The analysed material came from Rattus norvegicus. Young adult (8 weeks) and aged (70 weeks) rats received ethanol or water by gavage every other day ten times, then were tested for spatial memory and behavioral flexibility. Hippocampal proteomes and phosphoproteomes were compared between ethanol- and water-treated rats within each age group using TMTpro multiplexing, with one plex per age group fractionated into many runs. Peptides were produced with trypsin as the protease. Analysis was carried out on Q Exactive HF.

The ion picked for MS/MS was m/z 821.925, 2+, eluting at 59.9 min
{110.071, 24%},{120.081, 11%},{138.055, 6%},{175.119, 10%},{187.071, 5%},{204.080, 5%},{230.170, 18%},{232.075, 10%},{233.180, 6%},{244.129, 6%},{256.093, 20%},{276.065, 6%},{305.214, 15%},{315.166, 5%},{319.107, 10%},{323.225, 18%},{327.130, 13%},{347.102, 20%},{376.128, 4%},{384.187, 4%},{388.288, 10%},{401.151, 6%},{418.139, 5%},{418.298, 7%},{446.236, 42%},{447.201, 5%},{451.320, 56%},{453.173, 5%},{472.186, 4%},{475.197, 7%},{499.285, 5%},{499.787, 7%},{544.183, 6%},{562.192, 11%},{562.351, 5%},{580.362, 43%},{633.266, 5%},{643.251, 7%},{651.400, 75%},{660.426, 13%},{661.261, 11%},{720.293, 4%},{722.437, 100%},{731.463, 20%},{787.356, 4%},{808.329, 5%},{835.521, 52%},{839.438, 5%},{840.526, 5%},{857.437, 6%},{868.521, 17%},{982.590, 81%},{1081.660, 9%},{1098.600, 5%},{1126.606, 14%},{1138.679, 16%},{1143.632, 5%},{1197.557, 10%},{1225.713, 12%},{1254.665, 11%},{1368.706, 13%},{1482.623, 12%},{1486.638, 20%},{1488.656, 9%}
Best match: ADC[+57.0215]ASGVFLAAEK[+304.2071]
Estimated confidence: high, 99%
Alternatives: none in contention
Modifications: carbamidomethylation on C3 and a TMTpro tag on K13 | Formula: C65[13C]7H116N16[15N]2O23S | Monoisotopic mass: 1641.8357 Da | Intensity explained: 60% | Protein's organism: Rattus norvegicus | Observed mass: 1641.835 Da
Fragment annotation:
{110.071, 24%} [?],{120.081, 11%} [immonium F],{138.055, 6%} [?],{175.119, 10%} [?],{187.071, 5%} [b2+],{204.080, 5%} [internal C[+57.0215]A-CO],{230.170, 18%} [?],{232.075, 10%} [internal C[+57.0215]A],{233.180, 6%} [?],{244.129, 6%} [internal SGV],{256.093, 20%} [?],{276.065, 6%} [internal DC[+57.0215]],{305.214, 15%} [whole tag],{315.166, 5%} [internal ASGV],{319.107, 10%} [a3+],{323.225, 18%} [?],{327.130, 13%} [?],{347.102, 20%} [b3+],{376.128, 4%} [internal C[+57.0215]ASG],{384.187, 4%} [?],{388.288, 10%} [?],{401.151, 6%} [?],{418.139, 5%} [b4+],{418.298, 7%} [?],{446.236, 42%} [?],{447.201, 5%} [?],{451.320, 56%} [y1+],{453.173, 5%} [?],{472.186, 4%} [?],{475.197, 7%} [?],{499.285, 5%} [?],{499.787, 7%} [?],{544.183, 6%} [b6-H2O+],{562.192, 11%} [b6+],{562.351, 5%} [y2-H2O+],{580.362, 43%} [y2+],{633.266, 5%} [a7+],{643.251, 7%} [b7-H2O+],{651.400, 75%} [y3+],{660.426, 13%} [?],{661.261, 11%} [b7+],{720.293, 4%} [?],{722.437, 100%} [y4+],{731.463, 20%} [?],{787.356, 4%} [?],{808.329, 5%} [b8+],{835.521, 52%} [y5+],{839.438, 5%} [?],{840.526, 5%} [?],{857.437, 6%} [?],{868.521, 17%} [?],{982.590, 81%} [y6+],{1081.660, 9%} [y7+],{1098.600, 5%} [?],{1126.606, 14%} [?],{1138.679, 16%} [y8+],{1143.632, 5%} [?],{1197.557, 10%} [?],{1225.713, 12%} [y9+],{1254.665, 11%} [?],{1368.706, 13%} [?],{1482.623, 12%} [?],{1486.638, 20%} [?],{1488.656, 9%} [?]